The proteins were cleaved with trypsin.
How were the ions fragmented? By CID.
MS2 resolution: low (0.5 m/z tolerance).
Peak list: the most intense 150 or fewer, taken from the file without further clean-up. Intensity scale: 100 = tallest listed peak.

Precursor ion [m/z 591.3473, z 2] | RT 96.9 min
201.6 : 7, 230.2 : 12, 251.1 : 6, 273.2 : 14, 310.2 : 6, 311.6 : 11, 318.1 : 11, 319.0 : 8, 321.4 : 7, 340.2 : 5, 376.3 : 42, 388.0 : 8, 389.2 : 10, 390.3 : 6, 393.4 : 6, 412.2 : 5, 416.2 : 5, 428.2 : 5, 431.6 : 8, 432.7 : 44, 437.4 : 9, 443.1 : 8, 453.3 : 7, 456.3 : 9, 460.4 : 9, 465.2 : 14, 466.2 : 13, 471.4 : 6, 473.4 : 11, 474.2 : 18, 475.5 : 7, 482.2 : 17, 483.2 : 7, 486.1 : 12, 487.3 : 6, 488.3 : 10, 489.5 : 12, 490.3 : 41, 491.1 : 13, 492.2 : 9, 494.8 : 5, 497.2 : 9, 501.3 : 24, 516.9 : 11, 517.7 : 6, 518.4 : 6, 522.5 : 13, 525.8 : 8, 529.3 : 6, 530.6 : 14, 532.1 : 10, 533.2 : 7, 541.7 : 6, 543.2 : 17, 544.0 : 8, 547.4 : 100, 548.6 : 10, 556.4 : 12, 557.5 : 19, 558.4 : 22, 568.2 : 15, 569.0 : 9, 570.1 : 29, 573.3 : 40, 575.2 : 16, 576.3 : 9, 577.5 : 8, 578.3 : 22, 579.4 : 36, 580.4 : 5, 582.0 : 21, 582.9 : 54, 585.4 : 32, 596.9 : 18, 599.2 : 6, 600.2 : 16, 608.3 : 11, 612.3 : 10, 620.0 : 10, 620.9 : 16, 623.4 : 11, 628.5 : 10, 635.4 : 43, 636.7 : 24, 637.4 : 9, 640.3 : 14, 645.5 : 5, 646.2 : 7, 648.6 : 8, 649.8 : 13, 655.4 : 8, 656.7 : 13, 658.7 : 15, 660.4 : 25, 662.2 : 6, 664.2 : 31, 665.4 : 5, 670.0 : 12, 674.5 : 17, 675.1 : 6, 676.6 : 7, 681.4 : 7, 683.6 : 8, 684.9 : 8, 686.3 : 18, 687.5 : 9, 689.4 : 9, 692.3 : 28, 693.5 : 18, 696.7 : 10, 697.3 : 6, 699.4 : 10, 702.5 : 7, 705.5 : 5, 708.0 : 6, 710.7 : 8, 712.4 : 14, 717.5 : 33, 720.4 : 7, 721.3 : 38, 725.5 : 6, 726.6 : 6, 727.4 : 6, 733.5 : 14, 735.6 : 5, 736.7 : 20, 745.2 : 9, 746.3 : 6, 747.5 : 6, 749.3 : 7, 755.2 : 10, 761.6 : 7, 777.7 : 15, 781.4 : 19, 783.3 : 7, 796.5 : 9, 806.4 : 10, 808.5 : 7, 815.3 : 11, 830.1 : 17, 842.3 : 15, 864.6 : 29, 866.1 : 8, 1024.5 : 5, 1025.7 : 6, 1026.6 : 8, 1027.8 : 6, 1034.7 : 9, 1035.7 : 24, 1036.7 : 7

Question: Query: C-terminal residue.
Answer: K, lysine.

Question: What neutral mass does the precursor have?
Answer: 1180.680 Da, which is the difference m/z − 1.00728 multiplied by 2.

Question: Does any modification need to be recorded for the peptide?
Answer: Yes. Present: a TMT 6/10/11-plex tag on K9.

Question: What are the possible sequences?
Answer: FAVFGLGNK[TMT6plex]
Reliability: 0.99
Alternatives: none in contention

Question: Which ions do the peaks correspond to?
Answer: y1 376.3 | y6++ 432.7 | b4 465.2 | y2-NH3 473.4 | y2 490.3 | y2 M+1 491.1 | y3 547.4 | y3 M+1 548.6 | b6 635.4 | y4 660.4 | y5 717.5 | b8 806.4 | y6 864.6 | y8 1034.7

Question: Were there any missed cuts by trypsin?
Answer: No site was missed.

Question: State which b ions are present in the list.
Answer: b4, b6 and b8.